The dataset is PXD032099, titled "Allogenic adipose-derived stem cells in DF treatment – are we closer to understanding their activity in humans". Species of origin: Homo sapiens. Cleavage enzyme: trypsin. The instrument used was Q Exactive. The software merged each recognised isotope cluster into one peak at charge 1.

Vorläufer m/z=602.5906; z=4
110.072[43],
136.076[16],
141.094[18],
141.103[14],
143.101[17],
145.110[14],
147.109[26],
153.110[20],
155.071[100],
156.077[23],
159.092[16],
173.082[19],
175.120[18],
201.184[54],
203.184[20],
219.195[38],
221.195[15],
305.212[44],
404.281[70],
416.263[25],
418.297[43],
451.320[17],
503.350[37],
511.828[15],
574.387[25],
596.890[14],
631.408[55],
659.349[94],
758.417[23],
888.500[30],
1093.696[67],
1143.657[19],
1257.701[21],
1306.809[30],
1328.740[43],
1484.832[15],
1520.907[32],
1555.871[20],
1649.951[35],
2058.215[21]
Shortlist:
#1 (+304.21)-LWGK(+304.21)VNVDEVGGEALGR	firm, 99%
Modifications: an iTRAQ 8-plex tag on the N-terminus and an iTRAQ 8-plex tag on K4; Elemental formula: C93[13C]14H175N29[15N]2O31; Calculated mass: 2406.3481 Da; Matched intensity: 35%; Source protein: Hemoglobin subunit beta (HBB, P68871); Location: 15-31; Protein's organism: Homo sapiens; Neutral mass: 2406.333 Da; Specificity: one end was not made by the enzyme
Fragment ions: 175.120 = y1+ +R, 416.263 = y4+ +ALG, 659.349 = y7+ +GGE, 758.417 = y8+ +V, 418.297 = b1+ +(+304.21)-L, 1093.696 = b4+ +WGK(+304.21), 596.890 = b5++ +V, 1306.809 = b6+ +N, 1520.907 = b8+ +VD, 1649.951 = b9+ +E, 159.092 = immonium W, 305.212 = intact tag